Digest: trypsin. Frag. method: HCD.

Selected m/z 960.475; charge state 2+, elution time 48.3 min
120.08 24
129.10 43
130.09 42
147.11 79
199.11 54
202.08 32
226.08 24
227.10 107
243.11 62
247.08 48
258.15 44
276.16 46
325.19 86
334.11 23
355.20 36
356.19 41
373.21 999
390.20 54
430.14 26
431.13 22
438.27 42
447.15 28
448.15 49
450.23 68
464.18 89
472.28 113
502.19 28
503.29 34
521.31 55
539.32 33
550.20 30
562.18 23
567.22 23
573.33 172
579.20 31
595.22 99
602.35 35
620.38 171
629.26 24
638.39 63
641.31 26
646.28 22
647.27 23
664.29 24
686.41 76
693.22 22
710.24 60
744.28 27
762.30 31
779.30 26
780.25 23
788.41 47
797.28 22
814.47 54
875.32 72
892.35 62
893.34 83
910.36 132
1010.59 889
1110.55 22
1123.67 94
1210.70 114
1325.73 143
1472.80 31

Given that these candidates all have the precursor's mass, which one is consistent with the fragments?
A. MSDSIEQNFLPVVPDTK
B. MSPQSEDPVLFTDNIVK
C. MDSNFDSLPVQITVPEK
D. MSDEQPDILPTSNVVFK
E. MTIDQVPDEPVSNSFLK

The answer is C, MDSNFDSLPVQITVPEK. Matched b and y ions by option: 2 for A, 2 for B, 19 for C, 2 for D and 1 for E.

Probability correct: 0.99
Identified fragments: 147.11 -> y1, 276.16 -> y2, 373.21 -> y3, 472.28 -> y4, 573.33 -> y5, 686.41 -> y6, 814.47 -> y7, 1010.59 -> y9, 1123.67 -> y10, 1210.70 -> y11, 1325.73 -> y12, 1472.80 -> y13, 247.08 -> b2, 334.11 -> b3, 448.15 -> b4, 595.22 -> b5, 710.24 -> b6, 797.28 -> b7, 910.36 -> b8, 129.10 -> y1-H2O, 130.09 -> y1-NH3, 258.15 -> y2-H2O, 355.20 -> y3-H2O, 430.14 -> b4-H2O, 431.13 -> b4-NH3, 693.22 -> b6-NH3, 780.25 -> b7-NH3, 892.35 -> b8-H2O, 893.34 -> b8-NH3, 567.22 -> a5, 199.11 -> internal PE-CO, 202.08 -> internal SN, 227.10 -> internal PE, 325.19 -> internal PVQ, 438.27 -> internal LPVQ, 464.18 -> internal DSNF, 539.32 -> internal PVQIT, 638.39 -> internal PVQITV, 120.08 -> imm. F